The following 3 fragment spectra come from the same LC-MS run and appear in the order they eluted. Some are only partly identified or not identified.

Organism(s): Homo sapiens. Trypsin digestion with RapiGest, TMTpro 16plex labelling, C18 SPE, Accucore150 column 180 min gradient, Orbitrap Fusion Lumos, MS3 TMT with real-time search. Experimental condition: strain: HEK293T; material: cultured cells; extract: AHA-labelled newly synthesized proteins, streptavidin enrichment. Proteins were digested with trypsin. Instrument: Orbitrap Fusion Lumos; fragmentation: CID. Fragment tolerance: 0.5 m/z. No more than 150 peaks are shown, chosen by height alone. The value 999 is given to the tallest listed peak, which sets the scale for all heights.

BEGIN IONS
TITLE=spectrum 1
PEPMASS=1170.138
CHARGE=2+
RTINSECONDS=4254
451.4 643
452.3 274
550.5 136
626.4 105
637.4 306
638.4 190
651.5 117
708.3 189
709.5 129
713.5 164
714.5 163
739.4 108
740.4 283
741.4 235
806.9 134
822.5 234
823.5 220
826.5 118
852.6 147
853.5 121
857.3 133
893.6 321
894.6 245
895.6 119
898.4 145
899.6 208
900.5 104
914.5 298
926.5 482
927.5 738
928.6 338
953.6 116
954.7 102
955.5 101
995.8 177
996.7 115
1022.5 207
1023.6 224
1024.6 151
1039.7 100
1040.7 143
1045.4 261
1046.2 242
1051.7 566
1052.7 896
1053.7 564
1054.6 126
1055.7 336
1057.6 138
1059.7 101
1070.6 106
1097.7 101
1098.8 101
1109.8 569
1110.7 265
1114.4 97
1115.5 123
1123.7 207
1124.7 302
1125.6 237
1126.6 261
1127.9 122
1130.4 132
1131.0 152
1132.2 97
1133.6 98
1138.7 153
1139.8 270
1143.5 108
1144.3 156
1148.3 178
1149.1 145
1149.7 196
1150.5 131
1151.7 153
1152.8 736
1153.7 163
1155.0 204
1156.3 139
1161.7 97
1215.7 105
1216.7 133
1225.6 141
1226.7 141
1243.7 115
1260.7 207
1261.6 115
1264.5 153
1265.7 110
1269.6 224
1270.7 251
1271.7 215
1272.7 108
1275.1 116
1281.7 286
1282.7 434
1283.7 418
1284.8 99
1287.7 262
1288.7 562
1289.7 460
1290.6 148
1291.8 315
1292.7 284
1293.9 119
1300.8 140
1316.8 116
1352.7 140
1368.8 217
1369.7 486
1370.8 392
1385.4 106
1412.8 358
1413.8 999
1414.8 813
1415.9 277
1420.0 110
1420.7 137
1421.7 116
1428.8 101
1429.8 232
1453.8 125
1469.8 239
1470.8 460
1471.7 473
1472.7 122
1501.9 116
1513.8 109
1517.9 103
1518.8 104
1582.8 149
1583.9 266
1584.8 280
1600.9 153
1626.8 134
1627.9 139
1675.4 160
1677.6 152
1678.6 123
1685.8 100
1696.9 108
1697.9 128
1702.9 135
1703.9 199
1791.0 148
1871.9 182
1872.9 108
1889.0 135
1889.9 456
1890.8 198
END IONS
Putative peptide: [TMTpro]-AYSN[Deamidated]WPTYPQLYVK[TMTpro]
Estimated probability: 50%
Alternatives: [TMTpro]-AYSNWPTYPQ[Deamidated]LYVK[TMTpro] (20%)
The site of the modification is ambiguous.
Annotation (first sequence): 451.4 y1, 550.5 y2, 713.5 y3, 826.5 y4, 954.7 y5, 1051.7 y6, 1412.8 y9, 626.4 b3, 741.4 b4, 927.5 b5, 1024.6 b6, 1288.7 b8, 1513.8 b10, 1626.8 b11, 1889.0 b13, 1270.7 b8-H2O, 1368.8 b9-NH3, 1871.9 b13-NH3, 899.6 a5, 928.6 b5 isotope, 1289.7 b8 isotope, 1627.9 b11 isotope, 1872.9 b13-NH3 isotope

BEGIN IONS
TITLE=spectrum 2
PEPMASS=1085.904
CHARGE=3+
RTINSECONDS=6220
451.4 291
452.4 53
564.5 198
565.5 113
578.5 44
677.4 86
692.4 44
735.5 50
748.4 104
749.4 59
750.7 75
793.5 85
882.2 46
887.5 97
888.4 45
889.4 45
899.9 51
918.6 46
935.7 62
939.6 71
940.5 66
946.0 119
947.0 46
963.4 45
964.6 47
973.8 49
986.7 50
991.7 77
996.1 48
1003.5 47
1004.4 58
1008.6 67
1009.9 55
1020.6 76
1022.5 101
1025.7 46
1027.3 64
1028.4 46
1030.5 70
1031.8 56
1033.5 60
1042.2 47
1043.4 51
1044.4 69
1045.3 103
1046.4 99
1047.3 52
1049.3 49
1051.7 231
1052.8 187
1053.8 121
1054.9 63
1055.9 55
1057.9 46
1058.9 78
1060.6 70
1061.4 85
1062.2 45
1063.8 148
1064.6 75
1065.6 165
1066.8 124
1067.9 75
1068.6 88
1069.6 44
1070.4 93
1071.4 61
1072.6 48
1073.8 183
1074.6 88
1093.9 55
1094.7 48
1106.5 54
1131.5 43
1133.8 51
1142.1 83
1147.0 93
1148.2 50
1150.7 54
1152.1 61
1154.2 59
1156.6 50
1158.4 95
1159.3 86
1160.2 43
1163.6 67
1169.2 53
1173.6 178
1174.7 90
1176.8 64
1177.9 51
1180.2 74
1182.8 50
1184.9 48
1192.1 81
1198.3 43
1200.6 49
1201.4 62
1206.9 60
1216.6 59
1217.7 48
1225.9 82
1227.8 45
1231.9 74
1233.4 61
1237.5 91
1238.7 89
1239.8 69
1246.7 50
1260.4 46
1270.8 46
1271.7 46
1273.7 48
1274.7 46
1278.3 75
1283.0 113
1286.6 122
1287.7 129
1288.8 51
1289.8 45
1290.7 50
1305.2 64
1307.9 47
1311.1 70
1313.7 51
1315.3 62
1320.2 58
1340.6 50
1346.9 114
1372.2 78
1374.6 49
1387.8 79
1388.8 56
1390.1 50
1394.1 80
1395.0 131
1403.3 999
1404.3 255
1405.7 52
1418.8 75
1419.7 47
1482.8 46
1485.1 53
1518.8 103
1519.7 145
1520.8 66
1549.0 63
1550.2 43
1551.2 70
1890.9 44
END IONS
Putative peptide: [TMTpro]-GEGEAPQ[Deamidated]SLLTMEEIQSVEETQIK[TMTpro]
Estimated probability: 35%
Alternatives: [TMTpro]-GEGEAPQSLLTMEEIQSVEETQIK[TMTpro] isolated at M+1 (35%); [TMTpro]-GEGEAPQSLLTMEEIQ[Deamidated]SVEETQIK[TMTpro] (15%)
Annotation (first sequence): 451.4 y1, 564.5 y2, 692.4 y3, 793.5 y4, 1051.7 y6, 1150.7 y7, 1142.1 y17 2+, 677.4 b4, 748.4 b5, 1061.4 b8, 1287.7 b10, 1519.7 b12, 1890.9 b15, 946.0 b15 2+, 1283.0 b21 2+, 1346.9 b22 2+, 1403.3 b23 2+, 1156.6 b9-H2O, 452.4 y1 isotope, 749.4 b5 isotope, 1052.8 y6 isotope, 1062.2 b8 isotope, 1288.8 b10 isotope, 1520.8 b12 isotope

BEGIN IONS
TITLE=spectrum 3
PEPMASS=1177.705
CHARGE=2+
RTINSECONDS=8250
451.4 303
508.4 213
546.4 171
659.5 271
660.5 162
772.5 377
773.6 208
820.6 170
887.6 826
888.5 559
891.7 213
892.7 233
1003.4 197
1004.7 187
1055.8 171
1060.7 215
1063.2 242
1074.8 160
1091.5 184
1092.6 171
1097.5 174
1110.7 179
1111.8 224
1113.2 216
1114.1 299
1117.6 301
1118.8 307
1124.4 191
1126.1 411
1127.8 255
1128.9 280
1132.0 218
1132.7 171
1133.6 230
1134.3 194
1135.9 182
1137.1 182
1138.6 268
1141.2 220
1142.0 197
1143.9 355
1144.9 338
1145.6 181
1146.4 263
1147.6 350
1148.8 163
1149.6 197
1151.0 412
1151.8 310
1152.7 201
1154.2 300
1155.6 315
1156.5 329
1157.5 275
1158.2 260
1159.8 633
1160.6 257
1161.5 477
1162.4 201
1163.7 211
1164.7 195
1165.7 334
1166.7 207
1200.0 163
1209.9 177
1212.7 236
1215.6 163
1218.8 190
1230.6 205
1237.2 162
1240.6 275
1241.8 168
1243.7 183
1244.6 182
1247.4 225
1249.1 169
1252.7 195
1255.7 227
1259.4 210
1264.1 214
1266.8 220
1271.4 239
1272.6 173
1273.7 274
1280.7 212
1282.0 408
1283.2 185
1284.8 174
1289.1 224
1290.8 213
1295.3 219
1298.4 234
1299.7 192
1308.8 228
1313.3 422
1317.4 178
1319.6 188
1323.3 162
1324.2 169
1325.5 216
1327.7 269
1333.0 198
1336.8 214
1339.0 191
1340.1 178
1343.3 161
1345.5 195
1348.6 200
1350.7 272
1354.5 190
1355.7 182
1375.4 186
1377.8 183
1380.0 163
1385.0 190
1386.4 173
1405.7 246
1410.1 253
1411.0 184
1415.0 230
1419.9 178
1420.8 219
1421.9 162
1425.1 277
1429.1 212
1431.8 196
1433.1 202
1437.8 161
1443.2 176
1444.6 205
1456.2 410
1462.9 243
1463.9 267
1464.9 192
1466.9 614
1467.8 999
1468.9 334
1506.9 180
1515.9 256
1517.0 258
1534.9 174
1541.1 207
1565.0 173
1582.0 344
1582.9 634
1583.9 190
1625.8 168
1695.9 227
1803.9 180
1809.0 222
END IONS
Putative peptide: [TMTpro]-GLALLN[Deamidated]GEYLLAAQLGK[TMTpro] isolated at M+1
Estimated probability: 45%
Alternatives: none close
Annotation: 451.4 y1, 508.4 y2, 820.6 y5, 891.7 y6, 1004.7 y7, 1117.6 y8, 1280.7 y9, 1466.9 y11, 1582.0 y12, 546.4 b3, 659.5 b4, 772.5 b5, 887.6 b6, 1462.9 b11, 1515.9 b12-H2O, 773.6 b5 isotope, 888.5 b6 isotope, 1463.9 b11 isotope, 1517.0 b12-H2O isotope